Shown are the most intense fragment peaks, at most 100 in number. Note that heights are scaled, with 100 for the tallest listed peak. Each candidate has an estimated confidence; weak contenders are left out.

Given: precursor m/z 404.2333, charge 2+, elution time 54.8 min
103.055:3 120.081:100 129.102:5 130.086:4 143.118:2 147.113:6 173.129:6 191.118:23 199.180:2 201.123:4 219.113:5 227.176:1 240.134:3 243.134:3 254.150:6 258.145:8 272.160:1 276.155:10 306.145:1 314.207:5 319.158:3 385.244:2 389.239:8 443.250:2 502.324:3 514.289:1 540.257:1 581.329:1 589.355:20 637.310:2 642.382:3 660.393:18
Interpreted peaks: 147.113 y1; 276.155 y2; 389.239 y3; 502.324 y4; 589.355 y5; 660.393 y6; 219.113 b2; 306.145 b3; 129.102 y1-H2O; 130.086 y1-NH3; 258.145 y2-H2O; 642.382 y6-H2O; 191.118 a2; 173.129 int(SL-CO); 199.180 int(LL-CO); 201.123 int(SL); 227.176 int(LL); 243.134 int(LE); 254.150 int(ASL-H2O); 272.160 int(ASL); 314.207 int(SLL); 385.244 int(ASLL); 443.250 int(SLLE); 120.081 imm. F
Candidate peptides: {"FASLLEK": "99%"}
Modified residues: none; Monoisotopic mass: 806.4538 Da; Precursor mass error: -2.2 ppm; Intensity explained: 94%; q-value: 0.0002; Observed mass: 806.452 Da; Residues whose order the peaks leave open: none

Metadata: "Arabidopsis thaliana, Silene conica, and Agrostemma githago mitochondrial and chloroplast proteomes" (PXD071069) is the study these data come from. The study asks how loss of mitochondrial tRNA and ribosomal protein genes has reshaped the mitochondrial translation machinery, by comparing proteomes of purified mitochondria, purified chloroplasts and total leaf tissue across flowering plants with different mitochondrial gene content. Two biological replicates were taken per species and sample type. This subset holds the Arabidopsis thaliana purified chloroplast replicates. The digesting enzyme was trypsin. Run on Q Exactive HF, fragmented with HCD.